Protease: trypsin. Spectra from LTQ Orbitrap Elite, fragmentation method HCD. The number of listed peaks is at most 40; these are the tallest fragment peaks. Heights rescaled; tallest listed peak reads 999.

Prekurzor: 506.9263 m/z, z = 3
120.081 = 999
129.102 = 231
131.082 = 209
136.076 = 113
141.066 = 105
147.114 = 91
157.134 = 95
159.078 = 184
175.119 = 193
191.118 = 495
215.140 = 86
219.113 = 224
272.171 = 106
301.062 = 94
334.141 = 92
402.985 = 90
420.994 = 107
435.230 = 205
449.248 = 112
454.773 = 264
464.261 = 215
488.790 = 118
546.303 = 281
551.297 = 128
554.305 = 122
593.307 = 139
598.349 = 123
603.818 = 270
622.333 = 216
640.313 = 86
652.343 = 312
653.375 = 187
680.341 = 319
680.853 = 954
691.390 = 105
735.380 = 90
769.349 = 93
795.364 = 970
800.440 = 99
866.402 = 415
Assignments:
175.119	y1
551.297	y4
622.333	y5
488.790	y8 2+
546.303	y9 2+
603.818	y10 2+
652.343	y11 2+
435.230	y11 3+
680.853	y12 2+
159.078	b2
141.066	b2-H2O
131.082	a2
136.076	Imm-Y
Leading candidate: GTGPDDRVVANYVR
Posterior probability: 99%
PTMs: none
Chemical formula: C64H103N21O22
Precursor error: -1.0 ppm
Measured neutral mass: 1517.757 Da
Stretches of unproven order: G1-T2, R7-V9, N11-V13